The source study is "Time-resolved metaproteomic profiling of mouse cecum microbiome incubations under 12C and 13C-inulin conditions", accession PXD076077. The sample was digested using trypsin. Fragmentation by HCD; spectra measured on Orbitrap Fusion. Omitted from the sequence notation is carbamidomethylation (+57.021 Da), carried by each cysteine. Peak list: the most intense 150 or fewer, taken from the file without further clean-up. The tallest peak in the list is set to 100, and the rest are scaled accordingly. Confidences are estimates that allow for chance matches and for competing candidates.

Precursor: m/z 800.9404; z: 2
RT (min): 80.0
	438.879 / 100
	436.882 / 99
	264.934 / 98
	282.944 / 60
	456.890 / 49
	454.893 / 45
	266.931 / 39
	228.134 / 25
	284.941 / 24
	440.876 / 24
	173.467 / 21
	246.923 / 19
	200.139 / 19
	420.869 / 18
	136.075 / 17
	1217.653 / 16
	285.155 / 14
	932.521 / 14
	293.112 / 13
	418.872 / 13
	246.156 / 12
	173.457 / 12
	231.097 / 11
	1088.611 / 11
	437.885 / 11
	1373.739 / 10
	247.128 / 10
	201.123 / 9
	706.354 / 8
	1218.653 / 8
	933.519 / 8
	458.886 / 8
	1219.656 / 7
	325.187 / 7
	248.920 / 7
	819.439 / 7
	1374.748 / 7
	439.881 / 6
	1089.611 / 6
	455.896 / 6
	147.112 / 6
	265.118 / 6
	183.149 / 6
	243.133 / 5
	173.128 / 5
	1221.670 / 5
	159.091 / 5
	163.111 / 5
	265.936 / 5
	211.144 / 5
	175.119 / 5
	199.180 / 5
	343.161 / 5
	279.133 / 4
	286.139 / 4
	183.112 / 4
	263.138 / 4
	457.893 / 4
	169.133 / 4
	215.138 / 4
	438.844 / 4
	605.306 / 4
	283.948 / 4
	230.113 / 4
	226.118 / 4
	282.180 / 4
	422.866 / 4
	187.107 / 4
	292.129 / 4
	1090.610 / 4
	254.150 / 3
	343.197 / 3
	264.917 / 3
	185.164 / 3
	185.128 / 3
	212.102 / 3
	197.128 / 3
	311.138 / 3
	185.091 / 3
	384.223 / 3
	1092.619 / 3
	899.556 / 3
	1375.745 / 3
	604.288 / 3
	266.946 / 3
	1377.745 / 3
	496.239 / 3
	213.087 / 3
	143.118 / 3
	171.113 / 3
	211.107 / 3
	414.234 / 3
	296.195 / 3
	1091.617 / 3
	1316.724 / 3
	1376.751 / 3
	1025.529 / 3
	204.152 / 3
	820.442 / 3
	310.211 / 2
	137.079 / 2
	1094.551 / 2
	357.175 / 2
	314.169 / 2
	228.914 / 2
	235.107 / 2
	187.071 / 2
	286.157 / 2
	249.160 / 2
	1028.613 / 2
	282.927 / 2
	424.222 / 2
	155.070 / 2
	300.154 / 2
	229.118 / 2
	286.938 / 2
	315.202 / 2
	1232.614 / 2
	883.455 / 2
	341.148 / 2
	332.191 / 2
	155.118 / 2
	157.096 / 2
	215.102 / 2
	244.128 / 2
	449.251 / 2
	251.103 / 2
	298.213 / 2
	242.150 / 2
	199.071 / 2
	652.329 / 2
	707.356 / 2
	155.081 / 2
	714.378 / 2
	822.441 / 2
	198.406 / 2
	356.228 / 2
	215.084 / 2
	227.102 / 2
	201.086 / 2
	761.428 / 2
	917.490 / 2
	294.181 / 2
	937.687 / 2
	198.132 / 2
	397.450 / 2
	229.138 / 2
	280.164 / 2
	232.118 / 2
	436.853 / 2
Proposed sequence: NLGVEGVLLTMLDAR (90%)
PTMs: none | Formula: C69H121N19O22S | Intensity explained: 18% | Backbone bonds with an ion: 10 of 14 | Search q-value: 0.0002 | Order taken from the database: N1-L2, G6-V7, M11-D13
Marked peaks: y_1 175.119 | a_2 200.139 | b_2-NH3 211.107 | b_2 228.134 | b_2 iso1 229.138 | y_2 246.156 | b_3 285.155 | b_3 iso1 286.157 | a_4 356.228 | b_4 384.223 | b_5-NH3 496.239 | y_5 605.306 | b_7-NH3 652.329 | y_6 706.354 | y_6 iso1 707.356 | y_7 819.439 | y_7 iso1 820.442 | y_8 932.521 | y_8 iso1 933.519 | y_10 1088.611 | y_10 iso1 1089.611 | y_10 iso2 1090.610 | y_10 iso3 1091.617 | y_11 1217.653 | y_11 iso1 1218.653 | y_11 iso2 1219.656 | y_12 1316.724 | y_13 1373.739 | y_13 iso1 1374.748 | y_13 iso2 1375.745 | y_13 iso3 1376.751